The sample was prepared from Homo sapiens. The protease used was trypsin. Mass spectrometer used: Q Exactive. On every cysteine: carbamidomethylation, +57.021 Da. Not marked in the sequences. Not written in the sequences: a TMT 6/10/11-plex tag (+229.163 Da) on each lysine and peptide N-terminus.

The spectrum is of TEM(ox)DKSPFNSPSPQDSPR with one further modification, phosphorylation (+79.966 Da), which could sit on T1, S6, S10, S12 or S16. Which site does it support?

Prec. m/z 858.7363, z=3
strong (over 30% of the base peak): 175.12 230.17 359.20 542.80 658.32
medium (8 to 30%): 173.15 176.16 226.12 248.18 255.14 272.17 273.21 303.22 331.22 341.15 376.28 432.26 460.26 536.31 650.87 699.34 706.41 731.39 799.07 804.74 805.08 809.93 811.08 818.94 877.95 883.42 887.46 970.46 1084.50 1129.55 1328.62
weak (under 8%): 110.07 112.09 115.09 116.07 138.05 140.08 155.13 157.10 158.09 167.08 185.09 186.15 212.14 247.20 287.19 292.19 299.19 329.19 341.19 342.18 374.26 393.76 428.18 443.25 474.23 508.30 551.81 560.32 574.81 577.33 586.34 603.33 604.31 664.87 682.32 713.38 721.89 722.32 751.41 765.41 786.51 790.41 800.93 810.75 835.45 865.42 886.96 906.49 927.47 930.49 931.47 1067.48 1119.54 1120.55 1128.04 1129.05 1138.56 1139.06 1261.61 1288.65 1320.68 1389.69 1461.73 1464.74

Placement on S6 fits y9 at 970.46, y10 at 1084.50 and y12 at 1328.62; placement on S10 does not. What is seen for b1 at 331.22, b2 at 460.26 and b4 at 722.32 fits S6 and does not fit T1. Localization to S6 is in line with y8 at 883.42, y9 at 970.46 and y12 at 1328.62; localization to S12 is not. S6 bears the modification, and the peptide is TEM(ox)DKS(ph)PFNSPSPQDSPR.

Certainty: 0.99
Fragment ions: 112.09 [immonium R-NH3], 158.09 [y1-NH3], 175.12 [y1], 230.17 [cleaved tag], 255.14 [y2-NH3], 272.17 [y2], 303.22 [a1], 331.22 [b1], 341.15 [int. PQD], 341.19 [y3-H2O], 342.18 [y3-NH3], 359.20 [y3], 428.18 [int. SPQD], 432.26 [a2], 460.26 [b2], 474.23 [y4], 574.81 [b6-H3PO4²⁺], 658.32 [b4-CH4SO], 682.32 [y6-NH3], 699.34 [y6], 722.32 [b4], 865.42 [y8-H2O], 877.95 [y14-H3PO4²⁺], 883.42 [y8], 970.46 [y9], 1067.48 [y10-NH3], 1084.50 [y10], 1328.62 [y12]